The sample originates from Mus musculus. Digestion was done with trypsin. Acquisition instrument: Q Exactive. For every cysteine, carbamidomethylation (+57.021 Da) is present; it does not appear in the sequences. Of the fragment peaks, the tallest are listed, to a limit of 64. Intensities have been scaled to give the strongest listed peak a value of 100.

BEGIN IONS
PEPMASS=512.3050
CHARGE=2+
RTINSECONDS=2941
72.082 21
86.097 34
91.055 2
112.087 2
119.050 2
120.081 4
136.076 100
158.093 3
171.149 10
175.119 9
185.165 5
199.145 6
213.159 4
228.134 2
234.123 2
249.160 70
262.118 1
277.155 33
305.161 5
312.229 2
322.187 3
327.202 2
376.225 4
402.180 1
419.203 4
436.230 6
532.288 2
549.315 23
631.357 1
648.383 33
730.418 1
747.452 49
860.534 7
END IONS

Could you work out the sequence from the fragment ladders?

With a charge of 2+, the precursor at m/z 512.3050 amounts to 1022.595 Da as a neutral molecule.

For the y series, read from the C-terminus and start from water plus a proton (19.018):
y1 175.119: +156.101 = R
y2 322.187: +147.068 = F
y3 436.230: +114.043 = N
y4 549.315: +113.085 = L/I
y5 648.383: +99.068 = V
y6 747.452: +99.069 = V
y7 860.534: +113.082 = L/I
How far from the last y ion to MH+? 163.07 = Y

b series, N-terminal end first, starting from the mass of a proton (1.007):
b2 277.155: +276.148 = a gap, perhaps L/I + Y
b3 376.225: +99.070 = V

Peptide matched to the spectrum: YLVVLNFR, computed mass 1022.591 Da. Note that the steps do not separate L from I.

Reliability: secure
Fragment assignments: 72.082 -> imm. V, 86.097 -> imm. L/I, 112.087 -> imm. R-NH3, 120.081 -> imm. F, 136.076 -> imm. Y, 158.093 -> y1-NH3, 171.149 -> int(VV-CO), 175.119 -> y1, 185.165 -> int(LV-CO), 199.145 -> int(VV), 213.159 -> int(LV), 228.134 -> int(LN), 234.123 -> int(NF-CO), 249.160 -> a2, 262.118 -> int(NF), 277.155 -> b2, 305.161 -> y2-NH3, 312.229 -> int(LVV), 322.187 -> y2, 327.202 -> int(VLN), 376.225 -> b3, 419.203 -> y3-NH3, 436.230 -> y3, 532.288 -> y4-NH3, 549.315 -> y4, 631.357 -> y5-NH3, 648.383 -> y5, 730.418 -> y6-NH3, 747.452 -> y6, 860.534 -> y7